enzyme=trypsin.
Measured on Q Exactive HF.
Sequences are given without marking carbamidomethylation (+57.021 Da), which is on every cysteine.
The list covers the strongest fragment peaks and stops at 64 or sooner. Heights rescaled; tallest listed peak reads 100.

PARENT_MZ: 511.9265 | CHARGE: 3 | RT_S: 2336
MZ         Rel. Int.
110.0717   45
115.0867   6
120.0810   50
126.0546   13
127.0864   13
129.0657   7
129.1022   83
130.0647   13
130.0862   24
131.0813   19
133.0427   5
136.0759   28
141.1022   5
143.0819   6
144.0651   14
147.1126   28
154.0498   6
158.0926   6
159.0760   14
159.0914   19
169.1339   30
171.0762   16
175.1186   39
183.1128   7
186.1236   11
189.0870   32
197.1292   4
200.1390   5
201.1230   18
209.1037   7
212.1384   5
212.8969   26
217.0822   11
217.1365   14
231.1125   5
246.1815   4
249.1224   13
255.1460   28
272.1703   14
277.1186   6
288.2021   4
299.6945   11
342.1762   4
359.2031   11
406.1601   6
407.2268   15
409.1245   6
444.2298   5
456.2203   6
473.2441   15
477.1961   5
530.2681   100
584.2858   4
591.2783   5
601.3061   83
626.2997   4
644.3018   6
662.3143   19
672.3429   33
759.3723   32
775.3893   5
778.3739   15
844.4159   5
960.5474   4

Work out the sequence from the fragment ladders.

Precursor m/z 511.9265, charge 3+, neutral mass 1532.758 Da.

The y series goes from the C-terminus, and its starting value is water plus a proton (19.018):
y1 175.1186: +156.1008 = R
y2 272.1703: +97.0517 = P
y3 359.2031: +87.0328 = S
y4 473.2441: +114.0410 = N
y5 530.2681: +57.0240 = G
y6 601.3061: +71.0380 = A
y7 672.3429: +71.0368 = A
y8 759.3723: +87.0294 = S
Gap from the last y ion to MH+: 774.39 = an unread stretch

Series: b; read from: N-terminus; start: a proton (1.007):
b2 186.1236: +185.1163 = tentatively G + K, order unknown
b? 591.2783: +405.1547 = an unread stretch
b? 662.3143: +71.0360 = A
b? 775.3893: +113.0750 = L/I

Reading, N- to C-terminus: (185.1163 Da)(405.1547 Da)ALSAAGNSPR (unresolved stretches are given as masses). Leu and Ile weigh the same, so both are written L.

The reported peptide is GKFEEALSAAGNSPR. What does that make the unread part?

- GK: calculated 185.116, observed 185.1163
- FEE: calculated 405.154, observed 405.1547
Whole peptide: calculated 1532.758 Da, measured 1532.758.

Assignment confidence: 98%
Matched peaks: 530.2681 = y5; 601.3061 = y6; 120.0810 = imm(F); 175.1186 = y1; 672.3429 = y7; 759.3723 = y8; 255.1460 = y2-NH3; 662.3143 = b6; 131.0813 = internal SA-CO; 201.1230 = internal LS; 473.2441 = y4; 159.0760 = internal SA; 272.1703 = y2; 249.1224 = internal FE-CO; 186.1236 = b2; 359.2031 = y3; 129.0657 = internal AG; 183.1128 = internal LS-H2O; 277.1186 = internal FE; 143.0819 = internal AA; 644.3018 = b6-H2O; 456.2203 = y4-NH3; 406.1601 = internal FEE; 115.0867 = internal AA-CO; 158.0926 = y1-NH3; 444.2298 = b4-H2O; 844.4159 = b8-H2O; 477.1961 = internal FEEA; 775.3893 = b7; 591.2783 = b5; 584.2858 = y6-NH3; 342.1762 = y3-NH3